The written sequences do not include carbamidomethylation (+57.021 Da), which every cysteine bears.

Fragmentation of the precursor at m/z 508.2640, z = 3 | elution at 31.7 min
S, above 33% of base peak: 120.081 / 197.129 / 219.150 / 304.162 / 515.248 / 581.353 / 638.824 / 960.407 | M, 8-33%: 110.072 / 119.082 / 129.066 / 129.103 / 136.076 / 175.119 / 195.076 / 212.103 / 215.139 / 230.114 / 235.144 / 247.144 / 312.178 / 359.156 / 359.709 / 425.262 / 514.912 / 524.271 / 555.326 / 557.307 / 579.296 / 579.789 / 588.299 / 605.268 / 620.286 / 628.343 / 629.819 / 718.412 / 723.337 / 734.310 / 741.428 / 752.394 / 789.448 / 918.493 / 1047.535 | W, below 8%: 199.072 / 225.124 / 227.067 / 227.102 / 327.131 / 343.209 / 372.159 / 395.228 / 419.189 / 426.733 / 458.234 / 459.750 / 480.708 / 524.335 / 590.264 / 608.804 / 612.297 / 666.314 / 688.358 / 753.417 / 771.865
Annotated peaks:
- 110.072: imm H
- 120.081: imm F
- 175.119: y1
- 212.103: int(TQ-H2O)
- 219.150: a2
- 230.114: int(TQ)
- 247.144: b2
- 312.178: y2
- 359.156: int(TQE)
- 359.709: y6++
- 395.228: y7++
- 425.262: y3
- 459.750: y8++
- 524.271: y9++
- 524.335: y4
- 579.296: y10-H2O++
- 579.789: y10-NH3++
- 581.353: y5
- 588.299: y10++
- 629.819: y11-H2O++
- 638.824: y11++
- 688.358: y12++
- 718.412: y6
- 789.448: y7
- 918.493: y8
- 1047.535: y9
Ranked matches:
1. FVTQEEAHGVLHR | confident
PTMs: none | Chemical formula: C67H103N21O20 | Monoisotopic mass: 1521.7688 Da | Precursor error: +0.9 ppm | Intensity explained: 56% | Cleavages seen: 12 of 12 | From protein: Coagulation factor VII (F7, P08709) | Protein's organism: Homo sapiens | Order not shown by the fragments: none

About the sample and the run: In terms of species, the sample is from Homo sapiens. Fragmentation type: HCD.